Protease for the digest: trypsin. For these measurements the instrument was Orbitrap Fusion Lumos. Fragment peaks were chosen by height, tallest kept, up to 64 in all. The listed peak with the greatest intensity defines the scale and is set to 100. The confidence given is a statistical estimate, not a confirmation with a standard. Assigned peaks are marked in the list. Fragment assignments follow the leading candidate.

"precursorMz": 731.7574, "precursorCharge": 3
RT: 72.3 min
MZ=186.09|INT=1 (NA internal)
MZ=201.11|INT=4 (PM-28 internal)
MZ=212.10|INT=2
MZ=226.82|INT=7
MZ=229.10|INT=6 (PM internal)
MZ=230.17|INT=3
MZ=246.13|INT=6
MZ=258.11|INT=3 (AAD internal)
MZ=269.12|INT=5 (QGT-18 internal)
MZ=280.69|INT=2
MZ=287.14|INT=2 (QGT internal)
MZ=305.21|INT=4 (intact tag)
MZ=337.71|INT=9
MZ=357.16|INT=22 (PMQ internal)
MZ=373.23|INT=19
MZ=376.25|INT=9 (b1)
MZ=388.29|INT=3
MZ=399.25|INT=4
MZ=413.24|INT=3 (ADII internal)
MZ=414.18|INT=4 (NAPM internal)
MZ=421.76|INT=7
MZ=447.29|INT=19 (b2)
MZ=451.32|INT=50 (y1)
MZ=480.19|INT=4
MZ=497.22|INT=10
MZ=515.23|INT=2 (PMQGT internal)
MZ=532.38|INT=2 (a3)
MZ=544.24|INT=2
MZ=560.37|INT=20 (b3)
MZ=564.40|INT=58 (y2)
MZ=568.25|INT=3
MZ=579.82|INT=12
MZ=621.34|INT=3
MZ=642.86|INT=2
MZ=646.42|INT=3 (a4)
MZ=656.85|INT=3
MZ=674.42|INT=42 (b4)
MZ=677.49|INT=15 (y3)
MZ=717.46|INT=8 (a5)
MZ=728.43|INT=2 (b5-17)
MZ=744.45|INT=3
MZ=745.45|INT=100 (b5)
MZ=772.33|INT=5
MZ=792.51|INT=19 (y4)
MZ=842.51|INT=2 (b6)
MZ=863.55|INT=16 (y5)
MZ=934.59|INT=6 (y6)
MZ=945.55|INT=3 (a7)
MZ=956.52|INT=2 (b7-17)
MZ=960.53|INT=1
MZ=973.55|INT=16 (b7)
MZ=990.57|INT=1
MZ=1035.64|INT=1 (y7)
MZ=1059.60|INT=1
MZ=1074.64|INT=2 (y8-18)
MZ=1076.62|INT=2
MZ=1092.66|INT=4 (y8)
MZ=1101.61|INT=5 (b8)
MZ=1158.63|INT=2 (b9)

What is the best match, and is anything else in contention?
{"[+304.2071]-AAINAPMQGTAADIIK[+304.2071]": 0.99}